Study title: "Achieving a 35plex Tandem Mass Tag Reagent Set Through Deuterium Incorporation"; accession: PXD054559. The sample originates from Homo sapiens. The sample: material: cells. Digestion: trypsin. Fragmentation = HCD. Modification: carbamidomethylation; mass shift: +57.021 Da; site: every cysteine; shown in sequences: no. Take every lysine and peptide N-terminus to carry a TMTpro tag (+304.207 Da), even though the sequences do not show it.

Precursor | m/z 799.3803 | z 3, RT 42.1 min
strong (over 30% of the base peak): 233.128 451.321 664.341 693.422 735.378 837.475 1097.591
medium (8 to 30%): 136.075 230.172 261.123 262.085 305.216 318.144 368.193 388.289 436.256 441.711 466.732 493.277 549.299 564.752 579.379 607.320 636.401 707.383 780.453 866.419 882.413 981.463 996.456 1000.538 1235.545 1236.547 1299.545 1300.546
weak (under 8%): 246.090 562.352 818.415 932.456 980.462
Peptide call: MGGGGAM[Oxidation]NMGDPYGSGGQK (0.80) or MGGGGAMNM[Oxidation]GDPYGSGGQK (0.15)
The fragments leave the site open.
Source protein: Splicing factor, proline- and glutamine-rich (SFPQ, P23246); Organism: Homo sapiens
Interpreted peaks (best match): 735.38 b6; 837.48 y6; 233.13 internal PY-CO; 451.32 y1; 693.42 y4; 664.34 b5; 1097.59 y8; 636.40 y3; 780.45 y5; 1236.55 b11-CH4SO isotope; 549.30 y8++; 436.26 b1; 1235.55 b11-CH4SO; 136.08 Y immonium; 1300.55 b11 isotope; 261.12 internal PY; 707.38 a6; 607.32 b4; 318.14 internal PYG; 262.09 internal M[Oxidation]N; 579.38 y2; 882.41 b7; 1299.55 b11; 305.22 whole tag; 1000.54 y7; 493.28 b2; 996.46 b8; 932.46 b8-CH4SO; 246.09 internal NM; 818.42 b7-CH4SO; 562.35 y2-NH3